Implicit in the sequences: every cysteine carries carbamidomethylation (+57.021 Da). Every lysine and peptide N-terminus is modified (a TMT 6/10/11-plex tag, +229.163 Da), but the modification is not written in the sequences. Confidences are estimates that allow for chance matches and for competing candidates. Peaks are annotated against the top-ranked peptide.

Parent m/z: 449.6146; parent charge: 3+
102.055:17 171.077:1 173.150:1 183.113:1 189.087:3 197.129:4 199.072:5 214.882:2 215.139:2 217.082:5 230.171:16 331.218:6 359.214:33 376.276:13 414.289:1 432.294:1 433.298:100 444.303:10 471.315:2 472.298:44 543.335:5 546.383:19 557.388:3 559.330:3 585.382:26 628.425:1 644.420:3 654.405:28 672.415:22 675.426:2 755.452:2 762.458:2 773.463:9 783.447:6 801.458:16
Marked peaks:
376.276  y1
433.298  y2
546.383  y3
675.426  y4
762.458  y5
359.214  b1
472.298  b2
585.382  b3
672.415  b4
801.458  b5
654.405  b4-H2O
783.447  b5-H2O
331.218  a1
444.303  a2
557.388  a3
644.420  a4
773.463  a5
189.087  SE-CO internal
199.072  SE-H2O internal
217.082  SE internal
102.055  Imm-E
230.171  intact tag
Best candidate: EILSELGK
Estimated confidence: firm, 99%
Formula: C55[13C]8H109N11[15N]2O18
Matched intensity: 93%
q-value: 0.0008
Protein match: Stalled ribosome sensor GCN1 (GCN1, Q92616)
Protein positions: 28-35
Neutral mass: 1345.822 Da
Order not shown by the fragments: none

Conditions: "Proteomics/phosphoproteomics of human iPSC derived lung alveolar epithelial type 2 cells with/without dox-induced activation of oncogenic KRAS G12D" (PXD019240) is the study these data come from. Origin (species): Homo sapiens. Experimental condition: strain: iPSC line with NKX2-1 GFP and SFTPC tdTomato reporters; material: iPSC-derived alveolar epithelial type 2 cells; genotype: doxycycline-inducible KRAS G12D in AAVS1; extract: whole proteome; tmt mix: doxycycline vs vehicle. The digestion used trypsin. Spectra were acquired on Q Exactive HF-X. The software merged each recognised isotope cluster into one peak at charge 1.